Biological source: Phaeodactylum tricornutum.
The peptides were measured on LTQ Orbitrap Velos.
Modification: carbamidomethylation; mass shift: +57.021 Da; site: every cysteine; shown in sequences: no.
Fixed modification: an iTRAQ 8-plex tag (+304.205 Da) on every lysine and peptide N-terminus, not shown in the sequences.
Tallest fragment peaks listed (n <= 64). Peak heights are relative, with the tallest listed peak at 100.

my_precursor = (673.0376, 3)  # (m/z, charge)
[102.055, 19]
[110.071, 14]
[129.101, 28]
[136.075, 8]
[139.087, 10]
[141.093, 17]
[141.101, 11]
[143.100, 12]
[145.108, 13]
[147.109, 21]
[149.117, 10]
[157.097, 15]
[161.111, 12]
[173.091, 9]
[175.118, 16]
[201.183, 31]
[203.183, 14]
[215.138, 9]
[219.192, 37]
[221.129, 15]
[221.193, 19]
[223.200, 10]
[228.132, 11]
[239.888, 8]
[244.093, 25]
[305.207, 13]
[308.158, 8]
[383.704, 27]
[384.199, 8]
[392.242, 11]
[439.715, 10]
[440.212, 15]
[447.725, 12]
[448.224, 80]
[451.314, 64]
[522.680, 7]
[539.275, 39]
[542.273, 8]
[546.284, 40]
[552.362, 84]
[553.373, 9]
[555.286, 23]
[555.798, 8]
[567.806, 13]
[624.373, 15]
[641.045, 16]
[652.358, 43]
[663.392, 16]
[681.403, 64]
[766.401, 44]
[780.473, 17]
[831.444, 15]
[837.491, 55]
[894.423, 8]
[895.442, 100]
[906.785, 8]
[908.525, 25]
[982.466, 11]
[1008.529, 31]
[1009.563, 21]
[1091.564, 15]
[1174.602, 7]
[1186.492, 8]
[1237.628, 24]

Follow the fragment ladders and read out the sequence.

The precursor m/z of 673.0376 at charge 3+ translates to a neutral mass of 2016.091 Da.

Reading the y ions from the C-terminus, with water plus a proton (19.018) as the start:
y1 451.314: +432.296 = K(+304.21)
y2 552.362: +101.048 = T
y3 681.403: +129.041 = E
y4 780.473: +99.070 = V
y5 837.491: +57.018 = G
y6 908.525: +71.034 = A
Gap between the last y ion and the whole peptide (MH+): 1108.57 = a gap, left open

Stepping through the b ions from the N-terminus, beginning from a proton (1.007):
b1 392.242: +391.235 = S with the terminal +304.21
b2 539.275: +147.033 = M(+15.99)
b3 652.358: +113.083 = L/I
b4 766.401: +114.043 = N
b5 895.442: +129.041 = E
b6 1008.529: +113.087 = L/I
b? 1237.628: +229.099 = maybe Q + T; order not shown

Across the two ladders, b 1008.529 to the complement of y 908.525: 101.05 = T

Match: SM[Oxidation]INELTAGVETK, calculated mass 2016.102 Da. Caveat: nothing in these steps tells L from I.

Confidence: confident, 99%
Interpreted peaks: {"Imm-E": 102.055, "internal-GV-CO": 129.101, "internal-GV": 157.097, "internal-TA": 173.091, "internal-LT": 215.138, "internal-IN": 228.132, "internal-NE": 244.093, "tag ion": 305.207, "b1": 392.242, "y1": 451.314, "b2": 539.275, "y2": 552.362, "y2+i": 553.373, "b3": 652.358, "y3-H2O": 663.392, "y3": 681.403, "b4": 766.401, "y4": 780.473, "b5-CH4SO": 831.444, "y5": 837.491, "b5": 895.442, "y6": 908.525, "b6": 1008.529, "b7-H2O": 1091.564, "b9": 1237.628}